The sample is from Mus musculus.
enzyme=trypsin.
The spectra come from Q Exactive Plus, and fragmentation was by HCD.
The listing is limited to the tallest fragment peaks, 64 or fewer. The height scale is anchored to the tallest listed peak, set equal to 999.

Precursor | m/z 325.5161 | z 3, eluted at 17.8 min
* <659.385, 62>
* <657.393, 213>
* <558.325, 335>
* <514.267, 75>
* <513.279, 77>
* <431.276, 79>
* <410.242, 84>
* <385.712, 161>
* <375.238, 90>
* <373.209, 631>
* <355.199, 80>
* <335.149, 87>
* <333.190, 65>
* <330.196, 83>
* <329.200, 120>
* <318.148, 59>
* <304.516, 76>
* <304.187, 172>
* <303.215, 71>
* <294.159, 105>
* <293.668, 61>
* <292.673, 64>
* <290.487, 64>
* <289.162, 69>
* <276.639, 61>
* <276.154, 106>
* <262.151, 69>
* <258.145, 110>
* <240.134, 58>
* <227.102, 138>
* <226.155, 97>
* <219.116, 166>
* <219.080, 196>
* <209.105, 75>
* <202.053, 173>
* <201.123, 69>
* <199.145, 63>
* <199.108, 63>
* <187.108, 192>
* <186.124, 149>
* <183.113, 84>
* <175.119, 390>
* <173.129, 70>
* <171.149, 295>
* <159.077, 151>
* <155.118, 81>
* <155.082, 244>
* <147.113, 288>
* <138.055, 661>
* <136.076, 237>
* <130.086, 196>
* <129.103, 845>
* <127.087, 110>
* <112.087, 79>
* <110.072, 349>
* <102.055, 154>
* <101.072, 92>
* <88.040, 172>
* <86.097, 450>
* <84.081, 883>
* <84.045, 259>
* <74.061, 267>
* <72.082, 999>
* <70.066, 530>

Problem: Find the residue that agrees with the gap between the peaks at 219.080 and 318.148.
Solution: The separation is 99.068, consistent with valine (V) at residue mass 99.068.

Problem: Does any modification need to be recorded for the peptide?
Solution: Yes. Modification entry: oxidation on M2.

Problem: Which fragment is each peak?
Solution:
147.113,y1 +K
74.061,y1^2
276.154,y2 +E
373.209,y3 +P
187.108,y3^2
558.325,y5 +GK
657.393,y6 +V
329.200,y6^2
219.080,b2 +AM(ox)
318.148,b3 +V
129.103,y1-H2O
130.086,y1-NH3
258.145,y2-H2O
355.199,y3-H2O
155.082,b2-CH4SO
410.242,b5-CH4SO
70.066,imm. P
72.082,imm. V
84.045,imm. E-H2O
84.081,imm. K-NH3
102.055,imm. E

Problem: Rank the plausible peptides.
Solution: AM(ox)VVGKPEK (99%)

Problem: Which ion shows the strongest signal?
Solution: Peak m/z 72.082 -> imm. V: the immonium ion of valine.